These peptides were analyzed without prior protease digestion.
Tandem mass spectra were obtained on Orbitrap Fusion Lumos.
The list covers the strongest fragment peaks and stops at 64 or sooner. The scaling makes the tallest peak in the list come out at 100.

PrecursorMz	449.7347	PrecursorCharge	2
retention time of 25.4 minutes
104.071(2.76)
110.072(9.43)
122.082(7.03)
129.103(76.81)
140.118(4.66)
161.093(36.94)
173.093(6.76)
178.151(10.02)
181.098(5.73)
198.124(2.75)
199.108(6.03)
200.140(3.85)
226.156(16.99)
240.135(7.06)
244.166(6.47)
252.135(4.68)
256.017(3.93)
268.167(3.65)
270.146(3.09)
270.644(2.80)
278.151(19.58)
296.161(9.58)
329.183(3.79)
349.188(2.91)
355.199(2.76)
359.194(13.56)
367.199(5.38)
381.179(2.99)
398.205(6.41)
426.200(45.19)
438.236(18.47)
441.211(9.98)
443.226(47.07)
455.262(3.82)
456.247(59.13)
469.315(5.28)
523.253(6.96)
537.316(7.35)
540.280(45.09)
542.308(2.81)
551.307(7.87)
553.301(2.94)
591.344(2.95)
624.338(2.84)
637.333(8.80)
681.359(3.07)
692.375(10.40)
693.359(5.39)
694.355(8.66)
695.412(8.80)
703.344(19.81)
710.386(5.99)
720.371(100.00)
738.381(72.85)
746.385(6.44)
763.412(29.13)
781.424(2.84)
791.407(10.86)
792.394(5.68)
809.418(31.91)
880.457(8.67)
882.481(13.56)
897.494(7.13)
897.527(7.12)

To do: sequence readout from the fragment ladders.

From precursor m/z 449.7347 and charge 2+, the neutral mass comes to 897.455 Da.

With water plus a proton (19.018) as the starting point, the y ladder from the C-terminus reads:
y2 161.093: +142.075 = a gap consistent with A + A
y4 359.194: +198.101 = possibly P + T (order not shown)
y5 456.247: +97.053 = P
From: last y ion; to: whole peptide (MH+); difference: 442.22 = unidentified residues

b ions, from the N-terminus, starting at a proton (1.007):
b 329.183: +328.176 = unidentified residues
b 443.226: +114.043 = N
b 540.280: +97.054 = P
b 637.333: +97.053 = P
b 738.381: +101.048 = T
b 809.418: +71.037 = A
Difference between MH+ less water and the last b ion: 71.03 = A

So far the sequence reads <gap 328.176>NPPTAA, with masses in place of the unread parts.

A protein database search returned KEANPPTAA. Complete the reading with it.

328.176 Da is KEA, whose residues add up to 328.175.
Its calculated mass is 897.456 Da, and the precursor gives 897.455.

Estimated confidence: very strong, 99%
Annotation:
  161.093 y2+
  173.093 internal TA
  181.098 internal PT-H2O
  199.108 internal PT
  240.135 b2-H2O+
  252.135 internal PTA-H2O
  270.146 internal PTA
  270.644 b5++
  278.151 internal PPT-H2O
  296.161 internal PPT
  329.183 b3+
  359.194 y4+
  367.199 internal PPTA
  426.200 b4-NH3+
  438.236 y5-H2O+
  443.226 b4+
  456.247 y5+
  523.253 b5-NH3+
  540.280 b5+
  637.333 b6+
  710.386 a7+
  720.371 b7-H2O+
  738.381 b7+
  781.424 a8+
  791.407 b8-H2O+
  792.394 b8-NH3+
  809.418 b8+